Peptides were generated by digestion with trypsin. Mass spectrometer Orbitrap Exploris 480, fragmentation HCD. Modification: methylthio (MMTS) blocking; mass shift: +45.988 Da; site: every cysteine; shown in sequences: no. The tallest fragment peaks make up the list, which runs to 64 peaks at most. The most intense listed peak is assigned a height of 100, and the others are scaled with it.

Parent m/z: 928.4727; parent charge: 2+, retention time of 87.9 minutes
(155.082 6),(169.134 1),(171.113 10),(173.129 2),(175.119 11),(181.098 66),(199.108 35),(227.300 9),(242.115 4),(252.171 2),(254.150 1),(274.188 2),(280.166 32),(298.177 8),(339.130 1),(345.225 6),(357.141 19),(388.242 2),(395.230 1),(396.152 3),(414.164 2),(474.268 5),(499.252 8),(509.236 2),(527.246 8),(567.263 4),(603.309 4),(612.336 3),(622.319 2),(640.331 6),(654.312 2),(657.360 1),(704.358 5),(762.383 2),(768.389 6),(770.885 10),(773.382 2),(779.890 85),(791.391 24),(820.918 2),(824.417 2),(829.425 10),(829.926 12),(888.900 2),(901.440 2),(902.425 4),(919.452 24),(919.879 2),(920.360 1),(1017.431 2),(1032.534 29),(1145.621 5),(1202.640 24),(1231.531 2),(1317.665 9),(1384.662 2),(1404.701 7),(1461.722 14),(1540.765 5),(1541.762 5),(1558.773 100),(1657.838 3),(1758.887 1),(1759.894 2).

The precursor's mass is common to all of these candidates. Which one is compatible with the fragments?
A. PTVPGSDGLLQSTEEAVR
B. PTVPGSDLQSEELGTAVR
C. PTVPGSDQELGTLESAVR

Select A (PTVPGSDGLLQSTEEAVR). Count of matched b and y ions: 24 for A, 16 for B and 16 for C.

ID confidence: almost certain, 99%
Matched peaks: {"y15": 1558.773, "y15 2+": 779.890, "b2-H2O": 181.098, "b2": 199.108, "b3-H2O": 280.166, "y9": 1032.534, "y11": 1202.640, "y8": 919.452, "y7": 791.391, "internal PGSD": 357.141, "y14": 1461.722, "y16 2+ 13C": 829.926, "y1": 175.119, "a2": 171.113, "y16 2+": 829.425, "y15-H2O 2+": 770.885, "y12": 1317.665, "b3": 298.177, "internal PGSDGL": 527.246, "y13": 1404.701, "internal PG": 155.082, "y3": 345.225, "y6": 704.358, "y4": 474.268, "y15-H2O 13C": 1541.762, "y15-H2O": 1540.765, "y10": 1145.621, "internal PGS": 242.115, "y8-NH3": 902.425, "y5": 603.309, "y16": 1657.838, "b9": 824.417, "internal PGSDG": 414.164, "y2": 274.188, "y17 13C": 1759.894, "y16-NH3 2+": 820.918, "y8-H2O": 901.440, "y7-H2O": 773.382, "b7": 654.312, "b4": 395.230, "internal VPG": 254.150, "y17": 1758.887}